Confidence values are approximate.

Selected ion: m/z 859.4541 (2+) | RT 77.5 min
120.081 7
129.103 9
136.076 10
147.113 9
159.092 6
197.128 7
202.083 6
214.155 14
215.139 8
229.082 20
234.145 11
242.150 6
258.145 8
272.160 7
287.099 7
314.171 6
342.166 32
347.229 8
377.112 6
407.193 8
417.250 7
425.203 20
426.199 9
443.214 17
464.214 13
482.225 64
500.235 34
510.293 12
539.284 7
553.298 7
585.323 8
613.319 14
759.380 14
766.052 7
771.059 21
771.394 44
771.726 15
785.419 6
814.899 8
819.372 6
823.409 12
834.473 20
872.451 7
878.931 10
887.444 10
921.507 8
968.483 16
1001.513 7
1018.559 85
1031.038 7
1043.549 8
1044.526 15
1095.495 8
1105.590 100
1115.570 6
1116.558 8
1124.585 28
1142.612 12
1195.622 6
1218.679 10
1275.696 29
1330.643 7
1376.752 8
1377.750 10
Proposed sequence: [Acetyl]-ADLTGISPSPNLYLSK
How sure: 99%
Modifications: acetylation on the N-terminus | Calculated mass: 1716.8934 Da | Mass error: +0.1 ppm | Share of listed intensity explained: 60% | Bond coverage: 12 of 15 | Taxon: Homo sapiens | Precursor neutral mass: 1716.894 Da | Order not shown by the fragments: A1-D2, P10-L12
Assignments:
m/z 129.103: y1-H2O
m/z 136.076: imm. Y
m/z 147.113: y1
m/z 197.128: int. LT-H2O
m/z 215.139: int. LT
m/z 229.082: b2
m/z 234.145: y2
m/z 258.145: int. GIS
m/z 272.160: int. LTG
m/z 314.171: a3
m/z 342.166: b3
m/z 347.229: y3
m/z 425.203: b4-H2O
m/z 443.214: b4
m/z 482.225: b5-H2O
m/z 500.235: b5
m/z 510.293: y4
m/z 553.298: y10²⁺
m/z 585.323: a6
m/z 613.319: b6
m/z 834.473: y7
m/z 921.507: y8
m/z 1018.559: y9
m/z 1105.590: y10
m/z 1218.679: y11
m/z 1275.696: y12
m/z 1376.752: y13
m/z 1377.750: y13+i

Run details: The specimen is from Homo sapiens. The sample: strain: A549; material: cells; treatment: TNF-alpha; extract: FLAG-TNF receptor complex pull-down, in-gel digestion; method: SILAC labelling; fraction: 5. Proteins were digested with trypsin. Fragmentation was carried out by HCD.